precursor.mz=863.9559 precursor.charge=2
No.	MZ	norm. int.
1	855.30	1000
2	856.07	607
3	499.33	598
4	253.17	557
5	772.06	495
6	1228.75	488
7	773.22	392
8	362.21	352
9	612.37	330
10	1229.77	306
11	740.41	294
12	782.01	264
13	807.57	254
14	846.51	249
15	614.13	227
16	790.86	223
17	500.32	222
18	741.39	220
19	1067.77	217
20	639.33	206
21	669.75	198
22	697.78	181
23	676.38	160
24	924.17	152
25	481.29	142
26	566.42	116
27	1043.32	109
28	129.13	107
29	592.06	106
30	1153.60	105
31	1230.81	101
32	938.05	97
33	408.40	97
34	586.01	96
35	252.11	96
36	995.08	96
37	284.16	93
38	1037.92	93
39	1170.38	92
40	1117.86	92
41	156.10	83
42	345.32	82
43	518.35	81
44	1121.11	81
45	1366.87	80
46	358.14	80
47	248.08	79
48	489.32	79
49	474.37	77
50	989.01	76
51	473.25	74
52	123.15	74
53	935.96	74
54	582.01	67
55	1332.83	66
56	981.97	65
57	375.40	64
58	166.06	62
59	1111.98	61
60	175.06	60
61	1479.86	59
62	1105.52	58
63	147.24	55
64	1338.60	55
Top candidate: IAPNGRPFFIDHNTK
Confidence: 99%
Calculated monoisotopic mass: 1725.8951 Da; Precursor mass error: +1.2 ppm; Share of listed intensity explained: 41%; Bonds covered: 7 of 14; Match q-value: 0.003; Measured neutral mass: 1725.897 Da; Stretches of unproven order: P3-I10
Ions assigned:
mz,ion
129.13,y1-H2O
147.24,y1
248.08,y2
362.21,y3
481.29,y4-H2O
499.33,y4
500.32,y4 isotope
614.13,y5
740.41,b13++
772.06,y13++
807.57,y14++
855.30,p-H2O++
1228.75,b11
1229.77,b11 isotope
1479.86,b13

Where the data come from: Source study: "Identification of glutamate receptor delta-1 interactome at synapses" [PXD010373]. The sample originates from Mus musculus. Digested with trypsin. MS instrument: Orbitrap Fusion Lumos | fragmentation: HCD. Low-resolution MS/MS; allow 0.5 m/z on fragment masses.